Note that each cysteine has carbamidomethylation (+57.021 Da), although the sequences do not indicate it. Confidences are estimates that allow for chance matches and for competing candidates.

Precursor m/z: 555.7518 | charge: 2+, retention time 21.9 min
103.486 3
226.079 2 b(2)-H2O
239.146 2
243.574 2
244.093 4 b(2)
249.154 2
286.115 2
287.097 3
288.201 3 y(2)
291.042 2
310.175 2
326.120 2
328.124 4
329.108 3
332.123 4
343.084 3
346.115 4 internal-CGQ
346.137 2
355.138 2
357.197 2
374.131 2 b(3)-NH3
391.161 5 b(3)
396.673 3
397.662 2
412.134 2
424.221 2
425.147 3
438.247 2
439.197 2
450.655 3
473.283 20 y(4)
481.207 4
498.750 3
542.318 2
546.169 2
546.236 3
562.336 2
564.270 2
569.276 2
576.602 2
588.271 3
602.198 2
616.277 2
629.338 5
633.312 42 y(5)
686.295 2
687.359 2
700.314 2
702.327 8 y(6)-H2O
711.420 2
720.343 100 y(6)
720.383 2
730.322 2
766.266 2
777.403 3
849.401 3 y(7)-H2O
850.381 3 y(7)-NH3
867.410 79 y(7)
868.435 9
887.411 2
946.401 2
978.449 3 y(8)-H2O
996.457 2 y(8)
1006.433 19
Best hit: NEFSCGQIR (0.99)
Modifications: only the fixed ones
Molecular formula: C45H71N15O16S
Calculated monoisotopic mass: 1109.4924 Da
Share of listed intensity explained: 67%
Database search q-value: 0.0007
Order not fixed by the main ion series: G6-Q7, I8-R9

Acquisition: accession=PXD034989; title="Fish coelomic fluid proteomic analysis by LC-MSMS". Digestion of the proteins employed trypsin. The instrument was timsTOF Pro.